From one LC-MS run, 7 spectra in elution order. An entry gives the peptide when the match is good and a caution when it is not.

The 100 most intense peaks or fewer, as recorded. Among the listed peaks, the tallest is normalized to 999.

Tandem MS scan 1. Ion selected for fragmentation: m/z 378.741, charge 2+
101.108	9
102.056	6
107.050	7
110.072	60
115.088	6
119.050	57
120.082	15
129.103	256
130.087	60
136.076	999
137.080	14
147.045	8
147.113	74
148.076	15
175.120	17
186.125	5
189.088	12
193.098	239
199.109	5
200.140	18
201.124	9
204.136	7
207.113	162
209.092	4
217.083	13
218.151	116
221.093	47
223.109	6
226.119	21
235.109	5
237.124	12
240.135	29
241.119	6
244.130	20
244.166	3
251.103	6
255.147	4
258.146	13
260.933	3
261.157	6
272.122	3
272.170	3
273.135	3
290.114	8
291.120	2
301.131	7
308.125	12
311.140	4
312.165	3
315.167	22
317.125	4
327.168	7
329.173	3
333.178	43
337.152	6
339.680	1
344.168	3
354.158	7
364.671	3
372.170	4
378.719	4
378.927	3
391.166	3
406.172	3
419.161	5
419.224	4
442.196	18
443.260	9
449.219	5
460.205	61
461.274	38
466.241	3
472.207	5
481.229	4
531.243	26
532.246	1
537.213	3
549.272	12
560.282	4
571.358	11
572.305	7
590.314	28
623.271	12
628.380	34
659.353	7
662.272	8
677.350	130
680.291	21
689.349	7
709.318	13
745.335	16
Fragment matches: no ion series assigned
Peptide: none found

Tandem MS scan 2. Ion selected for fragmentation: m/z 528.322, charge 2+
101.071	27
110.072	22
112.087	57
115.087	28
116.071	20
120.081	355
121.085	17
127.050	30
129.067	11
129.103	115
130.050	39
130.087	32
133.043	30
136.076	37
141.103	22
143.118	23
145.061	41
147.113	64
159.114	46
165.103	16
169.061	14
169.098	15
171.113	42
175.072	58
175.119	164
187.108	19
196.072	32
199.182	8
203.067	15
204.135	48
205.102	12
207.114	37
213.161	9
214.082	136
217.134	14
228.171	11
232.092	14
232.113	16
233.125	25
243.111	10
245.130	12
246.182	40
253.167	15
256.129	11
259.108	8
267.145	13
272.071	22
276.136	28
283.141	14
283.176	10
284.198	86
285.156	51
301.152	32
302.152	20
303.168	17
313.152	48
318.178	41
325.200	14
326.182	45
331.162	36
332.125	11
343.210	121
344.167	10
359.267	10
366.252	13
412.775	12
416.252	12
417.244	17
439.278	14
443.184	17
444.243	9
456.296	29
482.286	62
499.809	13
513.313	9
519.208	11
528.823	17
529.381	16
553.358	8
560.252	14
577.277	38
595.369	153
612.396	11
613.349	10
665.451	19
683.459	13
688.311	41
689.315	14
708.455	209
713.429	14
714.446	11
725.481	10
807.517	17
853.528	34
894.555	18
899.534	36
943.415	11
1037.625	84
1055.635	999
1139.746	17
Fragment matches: 175.12: y1; 343.21: y3; 612.40: y5; 725.48: y6; 412.78: y7++; 456.30: y8++; 499.81: y9++; 145.06: b2; 232.09: b3; 331.16: b4; 444.24: b5; 713.43: b7; 325.20: y3-H2O; 326.18: y3-NH3; 482.29: y4-NH3; 595.37: y5-NH3; 708.46: y6-NH3; 807.52: y7-NH3; 894.56: y8-NH3; 127.05: b2-H2O; 214.08: b3-H2O; 313.15: b4-H2O; 303.17: a4; 416.25: a5; 1055.64: precursor; 112.09: R-NH3 immonium
Peptide: GSSVLLRPAR, probability 99%

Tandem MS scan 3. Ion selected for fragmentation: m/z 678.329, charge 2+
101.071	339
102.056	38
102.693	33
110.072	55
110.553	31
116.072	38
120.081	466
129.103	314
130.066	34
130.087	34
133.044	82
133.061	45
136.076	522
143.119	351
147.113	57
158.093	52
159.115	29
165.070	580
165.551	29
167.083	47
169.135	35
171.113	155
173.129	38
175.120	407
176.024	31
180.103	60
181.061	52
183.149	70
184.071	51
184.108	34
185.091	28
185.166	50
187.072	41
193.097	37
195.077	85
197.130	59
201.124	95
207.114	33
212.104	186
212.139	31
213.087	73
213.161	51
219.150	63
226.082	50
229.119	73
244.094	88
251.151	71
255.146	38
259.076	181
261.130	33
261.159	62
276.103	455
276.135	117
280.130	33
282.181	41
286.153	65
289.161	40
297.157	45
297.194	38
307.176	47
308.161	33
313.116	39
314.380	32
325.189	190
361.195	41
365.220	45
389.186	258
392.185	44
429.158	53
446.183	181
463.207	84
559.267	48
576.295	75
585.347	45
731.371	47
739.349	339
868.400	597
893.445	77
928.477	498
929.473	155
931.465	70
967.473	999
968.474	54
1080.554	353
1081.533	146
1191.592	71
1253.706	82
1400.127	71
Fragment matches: 175.12: y1; 463.21: y3; 576.30: y4; 739.35: y5; 868.40: y6; 967.47: y7; 1080.55: y8; 276.10: b2; 389.19: b3; 893.45: b7; 158.09: y1-NH3; 286.15: y2-NH3; 446.18: y3-NH3; 559.27: y4-NH3; 1191.59: y9-NH3; 212.10: b2-CH4SO; 259.08: b2-NH3; 325.19: b3-CH4SO; 361.20: a3; 185.17: internal-IV-CO; 201.12: internal-VE-CO; 213.16: internal-IV; 229.12: internal-VE; 392.19: internal-VEY; 101.07: Q immonium; 102.06: E immonium; 133.04: C(cam) immonium; 136.08: Y immonium; 968.47: y7 isotope
Peptide: M[Oxidation]QIVEYLC[Carbamidomethyl]QR, probability 99%

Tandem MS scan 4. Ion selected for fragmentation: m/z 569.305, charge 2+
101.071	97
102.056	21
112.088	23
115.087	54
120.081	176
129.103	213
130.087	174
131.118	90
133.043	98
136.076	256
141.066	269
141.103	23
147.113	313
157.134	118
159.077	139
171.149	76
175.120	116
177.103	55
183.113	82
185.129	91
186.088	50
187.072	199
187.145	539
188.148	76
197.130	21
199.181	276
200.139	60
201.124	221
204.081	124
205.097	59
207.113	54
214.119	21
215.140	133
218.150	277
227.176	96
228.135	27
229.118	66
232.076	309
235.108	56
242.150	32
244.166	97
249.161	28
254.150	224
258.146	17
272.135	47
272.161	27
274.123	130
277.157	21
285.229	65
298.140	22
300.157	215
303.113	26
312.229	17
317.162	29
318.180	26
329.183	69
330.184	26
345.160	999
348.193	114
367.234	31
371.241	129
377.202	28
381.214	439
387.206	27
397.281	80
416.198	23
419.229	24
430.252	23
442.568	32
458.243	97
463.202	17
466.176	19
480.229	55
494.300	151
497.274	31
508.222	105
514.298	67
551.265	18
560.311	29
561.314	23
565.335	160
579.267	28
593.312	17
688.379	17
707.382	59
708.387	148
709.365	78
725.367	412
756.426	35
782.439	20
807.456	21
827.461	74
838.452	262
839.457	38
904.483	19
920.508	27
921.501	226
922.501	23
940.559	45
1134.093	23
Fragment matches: 147.11: y1; 218.15: y2; 381.21: y3; 494.30: y4; 565.34: y5; 725.37: y6; 838.45: y7; 187.07: b2; 300.16: b3; 129.10: y1-H2O; 130.09: y1-NH3; 200.14: y2-H2O; 201.12: y2-NH3; 159.08: a2; 272.16: a3; 345.16: internal-LC[Carbamidomethyl]A; 348.19: internal-ALY; 387.21: internal-ILC[Carbamidomethyl]; 419.23: internal-ALYA; 458.24: internal-ILC[Carbamidomethyl]A; 508.22: internal-C[Carbamidomethyl]ALY; 133.04: C(cam) immonium; 136.08: Y immonium; 839.46: y7 isotope
Peptide: ADILC[Carbamidomethyl]ALYAK, probability 99%

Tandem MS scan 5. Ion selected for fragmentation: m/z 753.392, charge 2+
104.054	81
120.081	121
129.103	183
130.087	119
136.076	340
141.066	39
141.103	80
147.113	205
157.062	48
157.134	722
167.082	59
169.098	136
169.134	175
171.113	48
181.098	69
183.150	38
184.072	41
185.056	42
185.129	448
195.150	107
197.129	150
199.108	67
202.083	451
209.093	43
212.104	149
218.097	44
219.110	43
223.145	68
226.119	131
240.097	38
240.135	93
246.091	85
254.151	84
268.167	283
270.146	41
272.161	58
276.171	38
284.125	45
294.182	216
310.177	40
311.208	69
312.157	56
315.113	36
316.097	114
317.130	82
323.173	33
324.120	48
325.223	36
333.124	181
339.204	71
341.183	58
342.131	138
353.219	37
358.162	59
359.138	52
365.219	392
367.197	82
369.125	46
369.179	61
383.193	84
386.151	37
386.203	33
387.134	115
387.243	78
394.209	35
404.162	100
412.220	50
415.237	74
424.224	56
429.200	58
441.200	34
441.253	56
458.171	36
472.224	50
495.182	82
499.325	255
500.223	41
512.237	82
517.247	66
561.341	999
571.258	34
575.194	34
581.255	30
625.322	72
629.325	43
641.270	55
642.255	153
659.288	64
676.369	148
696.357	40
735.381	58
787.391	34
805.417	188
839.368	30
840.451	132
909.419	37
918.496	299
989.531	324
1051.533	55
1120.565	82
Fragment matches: 147.11: y1; 294.18: y2; 365.22: y3; 561.34: y5; 676.37: y6; 805.42: y7; 918.50: y8; 989.53: y9; 1120.57: y10; 185.13: b2; 272.16: b3; 386.20: b4; 517.25: b5; 129.10: y1-H2O; 130.09: y1-NH3; 276.17: y2-H2O; 254.15: b3-H2O; 369.18: b4-NH3; 500.22: b5-NH3; 571.26: b6-NH3; 157.13: a2; 169.13: internal-PV-CO; 171.11: internal-VA; 184.07: internal-SN-H2O; 197.13: internal-PV; 202.08: internal-SN; 218.10: internal-NM-CO; 246.09: internal-NM; 268.17: internal-PVA; 312.16: internal-DPV; 315.11: internal-SNM-H2O; 317.13: internal-NMA; 324.12: internal-EDP-H2O; 333.12: internal-SNM; 342.13: internal-EDP; 358.16: internal-IED; 383.19: internal-DPVA; 404.16: internal-SNMA; 415.24: internal-PVAF; 429.20: internal-AIED; 441.20: internal-EDPV; 104.05: M immonium; 120.08: F immonium
Peptide: ALSNMAIEDPVAFK, probability 99%

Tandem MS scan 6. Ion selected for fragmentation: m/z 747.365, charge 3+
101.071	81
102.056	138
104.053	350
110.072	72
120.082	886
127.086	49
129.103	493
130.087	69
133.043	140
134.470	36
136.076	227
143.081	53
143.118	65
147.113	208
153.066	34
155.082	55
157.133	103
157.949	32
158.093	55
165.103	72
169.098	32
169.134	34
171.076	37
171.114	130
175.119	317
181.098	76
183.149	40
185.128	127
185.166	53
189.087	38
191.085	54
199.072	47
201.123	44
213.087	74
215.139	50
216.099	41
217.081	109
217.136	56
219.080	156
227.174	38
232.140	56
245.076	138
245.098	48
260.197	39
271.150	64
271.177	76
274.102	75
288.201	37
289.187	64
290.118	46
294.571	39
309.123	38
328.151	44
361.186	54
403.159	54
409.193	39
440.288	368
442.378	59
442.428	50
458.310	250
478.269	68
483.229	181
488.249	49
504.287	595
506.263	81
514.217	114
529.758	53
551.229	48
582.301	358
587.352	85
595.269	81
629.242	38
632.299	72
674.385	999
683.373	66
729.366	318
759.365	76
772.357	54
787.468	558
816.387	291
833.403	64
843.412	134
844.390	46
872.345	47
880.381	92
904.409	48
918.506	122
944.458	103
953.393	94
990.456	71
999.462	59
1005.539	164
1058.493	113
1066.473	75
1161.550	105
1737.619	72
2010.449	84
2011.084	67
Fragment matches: 175.12: y1; 288.20: y2; 458.31: y4; 587.35: y5; 674.39: y6; 787.47: y7; 1005.54: y9; 506.26: b4; 833.40: b7; 158.09: y1-NH3; 271.18: y2-NH3; 488.25: b4-H2O; 816.39: b7-NH3; 478.27: a4; 274.10: internal-SEG; 328.15: internal-PTE; 514.22: internal-PTEAD; 629.24: internal-PTEADD; 102.06: E immonium; 104.05: M immonium; 136.08: Y immonium
Peptide: KYDVPTEADDTAM[Oxidation]ISEGLLR, probability 90%

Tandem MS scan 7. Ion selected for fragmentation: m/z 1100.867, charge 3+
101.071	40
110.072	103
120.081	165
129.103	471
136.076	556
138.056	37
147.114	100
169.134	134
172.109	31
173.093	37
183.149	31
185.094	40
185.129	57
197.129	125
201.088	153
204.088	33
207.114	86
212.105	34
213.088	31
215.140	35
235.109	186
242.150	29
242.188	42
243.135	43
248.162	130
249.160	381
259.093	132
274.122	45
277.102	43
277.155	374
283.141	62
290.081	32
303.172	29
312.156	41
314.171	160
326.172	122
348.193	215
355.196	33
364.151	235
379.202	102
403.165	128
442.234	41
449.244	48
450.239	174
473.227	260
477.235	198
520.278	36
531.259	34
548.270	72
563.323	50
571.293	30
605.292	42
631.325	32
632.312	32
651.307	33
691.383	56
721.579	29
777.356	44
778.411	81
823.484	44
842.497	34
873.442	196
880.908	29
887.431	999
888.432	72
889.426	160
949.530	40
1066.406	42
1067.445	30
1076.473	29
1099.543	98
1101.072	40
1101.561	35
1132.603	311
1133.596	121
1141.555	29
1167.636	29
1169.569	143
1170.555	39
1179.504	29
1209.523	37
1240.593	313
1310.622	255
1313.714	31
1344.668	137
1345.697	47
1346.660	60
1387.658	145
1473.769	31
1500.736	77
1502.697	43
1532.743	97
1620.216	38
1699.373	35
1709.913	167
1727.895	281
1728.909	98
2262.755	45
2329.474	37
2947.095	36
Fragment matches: 147.11: y1; 248.16: y2; 379.20: y3; 450.24: y4; 563.32: y5; 691.38: y7; 778.41: y8; 1132.60: y12; 277.16: b2; 348.19: b3; 477.24: b4; 129.10: y1-H2O; 249.16: a2; 449.24: a4; 242.15: internal-LAG; 314.17: internal-AEL; 355.20: internal-PSGI; 364.15: internal-YAE; 442.23: internal-PSGIS; 110.07: H immonium; 136.08: Y immonium
Peptide: IYAELAGYGGSSDAYHLTSPDPSGISGALAMTK, probability 90%

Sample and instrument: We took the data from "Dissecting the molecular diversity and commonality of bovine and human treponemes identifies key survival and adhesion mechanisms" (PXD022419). Sample conditions: organism: Treponema sp. T19; material: cell pellet. Enzymatic digestion was performed using trypsin. Data were collected on Q Exactive.